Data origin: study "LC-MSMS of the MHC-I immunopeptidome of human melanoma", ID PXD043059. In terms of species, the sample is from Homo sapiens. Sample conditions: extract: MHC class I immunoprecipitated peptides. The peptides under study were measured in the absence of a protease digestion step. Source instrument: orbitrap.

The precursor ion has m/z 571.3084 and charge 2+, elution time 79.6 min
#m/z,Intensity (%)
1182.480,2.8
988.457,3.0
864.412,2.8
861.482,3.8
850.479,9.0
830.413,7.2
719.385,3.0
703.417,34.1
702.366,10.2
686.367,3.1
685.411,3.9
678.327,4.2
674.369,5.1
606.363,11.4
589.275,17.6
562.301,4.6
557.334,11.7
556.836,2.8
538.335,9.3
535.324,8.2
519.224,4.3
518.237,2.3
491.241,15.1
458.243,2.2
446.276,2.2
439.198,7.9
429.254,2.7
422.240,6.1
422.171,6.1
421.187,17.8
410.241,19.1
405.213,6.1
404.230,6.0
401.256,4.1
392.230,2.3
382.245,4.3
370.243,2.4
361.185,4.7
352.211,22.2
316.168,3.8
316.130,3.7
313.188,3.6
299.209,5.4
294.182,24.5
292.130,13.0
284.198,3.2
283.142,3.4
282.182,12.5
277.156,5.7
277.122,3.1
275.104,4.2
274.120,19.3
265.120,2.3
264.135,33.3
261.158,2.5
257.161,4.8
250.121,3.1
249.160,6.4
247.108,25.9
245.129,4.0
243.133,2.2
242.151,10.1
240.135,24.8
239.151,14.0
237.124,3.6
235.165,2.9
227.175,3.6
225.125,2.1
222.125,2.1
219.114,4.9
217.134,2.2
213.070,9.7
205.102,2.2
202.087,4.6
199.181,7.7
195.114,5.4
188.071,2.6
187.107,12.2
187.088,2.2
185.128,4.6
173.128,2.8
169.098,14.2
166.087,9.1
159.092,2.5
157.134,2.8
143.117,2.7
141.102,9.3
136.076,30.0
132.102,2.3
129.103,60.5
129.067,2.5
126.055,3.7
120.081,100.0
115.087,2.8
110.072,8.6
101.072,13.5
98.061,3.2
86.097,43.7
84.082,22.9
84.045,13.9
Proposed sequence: QYFPALQKF
Reliability: 0.99
Modifications: none
Formula: C57H80N12O13
Calculated monoisotopic mass: 1140.5968 Da
Precursor error: +4.8 ppm
Matched intensity: 65%
Bonds covered: 7 of 8
Taxon: Homo sapiens
Precursor neutral mass: 1140.602 Da
Fragment annotation: 120.081 is immonium F | 86.097 is immonium L/I | 703.417 is y6 | 264.135 is a2 | 136.076 is immonium Y | 294.182 is y2 | 84.082 is immonium K-NH3 | 352.211 is y6 2+ | 274.120 is b2-H2O | 410.241 is internal PALQ | 421.187 is b3-H2O | 589.275 is b5-H2O | 169.098 is internal PA | 84.045 is immonium Q-NH3 | 101.072 is a1 | 292.130 is b2 | 282.182 is internal PAL | 606.363 is y5 | 702.366 is b6-H2O | 242.151 is internal LQ | 141.102 is internal PA-CO | 538.335 is internal PALQK | 166.087 is y1 | 850.479 is y7 | 535.324 is y4 | 439.198 is b3 | 830.413 is b7-H2O | 422.171 is b3-NH3 | 422.240 is y3 | 405.213 is y3-NH3 | 404.230 is y3-H2O | 277.156 is y2-NH3 | 257.161 is internal QK | 185.128 is internal AL | 562.301 is precursor-H2O 2+ | 519.224 is b4-NH3 | 275.104 is b2-NH3 | 245.129 is internal FP | 316.168 is internal FPA | 313.188 is internal ALQ | 157.134 is internal AL-CO | 429.254 is internal FPAL | 370.243 is internal LQK | 518.237 is b4-H2O | 217.134 is internal FP-CO